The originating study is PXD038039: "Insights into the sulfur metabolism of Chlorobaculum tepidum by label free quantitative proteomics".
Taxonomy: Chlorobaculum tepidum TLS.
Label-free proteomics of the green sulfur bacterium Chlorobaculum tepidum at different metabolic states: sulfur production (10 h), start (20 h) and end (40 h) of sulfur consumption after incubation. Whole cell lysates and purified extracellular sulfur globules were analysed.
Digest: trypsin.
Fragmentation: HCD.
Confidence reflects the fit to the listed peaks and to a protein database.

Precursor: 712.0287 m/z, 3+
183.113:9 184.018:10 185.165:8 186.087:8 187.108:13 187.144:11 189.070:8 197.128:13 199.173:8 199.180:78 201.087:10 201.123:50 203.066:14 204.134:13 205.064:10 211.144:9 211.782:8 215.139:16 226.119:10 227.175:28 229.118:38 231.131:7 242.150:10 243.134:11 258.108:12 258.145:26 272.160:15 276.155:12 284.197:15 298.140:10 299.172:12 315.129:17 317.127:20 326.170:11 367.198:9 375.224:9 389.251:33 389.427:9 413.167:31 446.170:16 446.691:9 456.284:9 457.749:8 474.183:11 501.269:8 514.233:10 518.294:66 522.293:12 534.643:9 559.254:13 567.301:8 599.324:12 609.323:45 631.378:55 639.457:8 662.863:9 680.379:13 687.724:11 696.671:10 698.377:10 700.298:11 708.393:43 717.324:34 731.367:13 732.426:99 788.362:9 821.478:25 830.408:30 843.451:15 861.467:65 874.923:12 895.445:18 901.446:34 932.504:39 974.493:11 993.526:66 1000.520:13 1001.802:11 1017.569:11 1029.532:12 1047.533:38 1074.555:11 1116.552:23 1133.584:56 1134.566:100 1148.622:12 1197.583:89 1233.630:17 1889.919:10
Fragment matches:
389.251 y3 +TIR
518.294 y4 +E
631.378 y5 +L
732.426 y6 +T
861.467 y7 +E
932.504 y8 +A
1047.533 y9 +D
1134.566 y10 +S
1233.630 y11 +V
189.070 b2 +MG
317.127 b3 +Q
446.170 b4 +E
559.254 b5 +I
717.324 b7 +TG
830.408 b8 +I
901.446 b9 +A
1000.520 b10 +V
501.269 y4-NH3
843.451 y7-H2O
457.749 y8-H2O 2+
1116.552 y10-H2O
700.298 b7-NH3
242.150 GIA internal
258.145 AVS internal
272.160 ITG internal
315.129 GQE internal
Candidate sequences:
1. MGQEITGIAVSDAETLETIR 99%
Elemental formula: C89H152N24O34S; Error: +0.9 ppm; Cleavages seen: 15 of 19; From protein: Threonine synthase (thrC, Q8KAW6); Residues: 326-345; Precursor neutral mass: 2133.064 Da; Order not shown by the fragments: M1-G2, T6-G7, T18-R20
Looks chimeric with: ILGM(ox)GDIVSFVEK/2 at m/z 712.38, with b2 227.175, y2 276.155, b3 284.197, y3 375.224, y4 522.293, y5 609.323, y6 708.393, y7 821.478, y9 993.526, y11 1197.583